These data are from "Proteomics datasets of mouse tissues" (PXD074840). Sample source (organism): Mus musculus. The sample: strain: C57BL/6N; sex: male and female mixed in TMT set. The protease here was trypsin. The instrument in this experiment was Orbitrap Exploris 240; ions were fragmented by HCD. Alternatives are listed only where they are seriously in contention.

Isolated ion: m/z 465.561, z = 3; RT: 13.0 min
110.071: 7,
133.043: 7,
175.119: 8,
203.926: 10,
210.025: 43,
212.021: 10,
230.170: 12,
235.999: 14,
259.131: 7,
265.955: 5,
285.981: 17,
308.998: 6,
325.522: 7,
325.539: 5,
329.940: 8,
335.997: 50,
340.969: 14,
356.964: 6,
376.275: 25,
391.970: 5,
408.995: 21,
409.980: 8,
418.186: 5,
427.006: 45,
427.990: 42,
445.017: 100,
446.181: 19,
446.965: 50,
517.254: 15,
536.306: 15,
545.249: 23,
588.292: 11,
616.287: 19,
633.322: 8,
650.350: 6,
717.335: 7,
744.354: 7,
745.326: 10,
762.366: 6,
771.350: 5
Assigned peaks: 376.275 y(1); 536.306 y(2); 650.350 y(3); 446.181 b(3); 545.249 b(4); 616.287 b(5); 745.326 b(6); 633.322 y(3)-17; 762.366 y(4)-17; 133.043 a(1); 418.186 a(3); 517.254 a(4); 588.292 a(5); 717.335 a(6); 230.170 whole tag
Ranked matches:
  C[+57.0215]REVAENC[+57.0215]K[+229.1629] | 0.99
Molecular formula: C52[13C]4H96N17[15N]O19S2
Share of listed intensity explained: 27%
Source protein: Isocitrate dehydrogenase [NAD] subunit alpha, mitochondrial (Idh3a, Q9D6R2)
Residues: 215-223
Protein's organism: Mus musculus
Measured neutral mass: 1393.661 Da